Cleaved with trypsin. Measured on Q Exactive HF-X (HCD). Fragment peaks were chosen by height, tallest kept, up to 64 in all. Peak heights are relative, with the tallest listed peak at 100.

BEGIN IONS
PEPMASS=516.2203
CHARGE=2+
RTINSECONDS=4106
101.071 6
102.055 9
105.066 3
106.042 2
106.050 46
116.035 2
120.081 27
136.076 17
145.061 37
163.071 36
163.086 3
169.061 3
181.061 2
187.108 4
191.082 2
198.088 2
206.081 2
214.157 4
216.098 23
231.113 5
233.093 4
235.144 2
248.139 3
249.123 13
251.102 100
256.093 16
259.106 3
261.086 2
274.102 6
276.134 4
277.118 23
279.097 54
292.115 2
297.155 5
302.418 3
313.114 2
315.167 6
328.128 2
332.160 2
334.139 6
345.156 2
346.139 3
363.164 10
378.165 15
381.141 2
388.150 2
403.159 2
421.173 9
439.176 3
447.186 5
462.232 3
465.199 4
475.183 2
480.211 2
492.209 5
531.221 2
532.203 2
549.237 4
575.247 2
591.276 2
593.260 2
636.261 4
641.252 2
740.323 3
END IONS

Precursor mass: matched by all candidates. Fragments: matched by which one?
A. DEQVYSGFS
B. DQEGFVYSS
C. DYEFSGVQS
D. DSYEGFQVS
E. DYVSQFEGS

DYVSQFEGS, candidate E. Matching b and y ions: 1 for A, 1 for B, 2 for C, 1 for D and 9 for E.

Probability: 99%
Fragment matches:
ion	m/z
imm. Q	101.071
imm. E	102.055
y1	106.050
imm. F	120.081
imm. Y	136.076
y2-H2O	145.061
y2	163.071
internal VS	187.108
internal SQ-H2O	198.088
internal SQ	216.098
internal QF-CO	248.139
internal FE-CO	249.123
a2	251.102
internal FE-H2O	259.106
b2-H2O	261.086
y3-H2O	274.102
internal QF	276.134
internal FE	277.118
b2	279.097
y3	292.115
internal VSQ-H2O	297.155
internal VSQ	315.167
internal FEG	334.139
internal SQF-H2O	345.156
internal SQF	363.164
b3	378.165
y4-H2O	421.173
y4	439.176
b4-H2O	447.186
internal VSQF	462.232
b4	465.199
internal SQFE	492.209
y5-H2O	549.237
b5-H2O	575.247
b5	593.260
y6-H2O	636.261
b6	740.323